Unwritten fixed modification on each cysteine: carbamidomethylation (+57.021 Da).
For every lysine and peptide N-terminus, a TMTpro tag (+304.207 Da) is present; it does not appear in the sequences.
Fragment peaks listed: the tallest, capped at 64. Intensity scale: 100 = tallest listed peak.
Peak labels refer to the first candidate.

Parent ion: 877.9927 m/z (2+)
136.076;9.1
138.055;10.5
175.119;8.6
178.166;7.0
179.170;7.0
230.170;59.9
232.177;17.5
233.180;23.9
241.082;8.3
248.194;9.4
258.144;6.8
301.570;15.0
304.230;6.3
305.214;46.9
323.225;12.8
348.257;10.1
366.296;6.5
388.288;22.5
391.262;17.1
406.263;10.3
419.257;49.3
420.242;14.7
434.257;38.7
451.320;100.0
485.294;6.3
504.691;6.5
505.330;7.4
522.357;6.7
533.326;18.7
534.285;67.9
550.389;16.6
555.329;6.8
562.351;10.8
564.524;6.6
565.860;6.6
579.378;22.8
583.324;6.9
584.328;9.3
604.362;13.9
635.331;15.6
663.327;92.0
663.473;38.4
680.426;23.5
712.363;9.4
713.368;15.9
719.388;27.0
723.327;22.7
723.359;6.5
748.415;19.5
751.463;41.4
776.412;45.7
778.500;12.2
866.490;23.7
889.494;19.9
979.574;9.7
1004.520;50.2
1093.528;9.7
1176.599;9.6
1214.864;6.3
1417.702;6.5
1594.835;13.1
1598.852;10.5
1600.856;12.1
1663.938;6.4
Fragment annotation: 451.320 y1 +K, 579.378 y2 +Q, 680.426 y3 +T, 751.463 y4 +A, 866.490 y5 +D, 979.574 y6 +I, 419.257 b1 +N, 534.285 b2 +D, 663.327 b3 +E, 776.412 b4 +I, 889.494 b5 +I, 1004.520 b6 +D, 1176.599 b8 +AT, 562.351 y2-NH3, 391.262 a1, 635.331 a3, 748.415 a4, 305.214 whole tag
Proposed sequence: NDEIIDATQK
ID confidence: 99%
Calculated mass: 1753.9707 Da; Cleavages seen: 9 of 9; Measured neutral mass: 1753.971 Da; Residues whose order the peaks leave open: none

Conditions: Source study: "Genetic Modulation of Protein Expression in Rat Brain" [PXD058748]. Taxon: Rattus norvegicus. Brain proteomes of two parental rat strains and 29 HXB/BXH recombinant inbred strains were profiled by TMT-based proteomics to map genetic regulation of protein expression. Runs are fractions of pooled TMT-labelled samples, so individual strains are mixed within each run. The sample: material: whole brain. Proteolysis was carried out with trypsin. MS instrument: Orbitrap Fusion | fragmentation: HCD.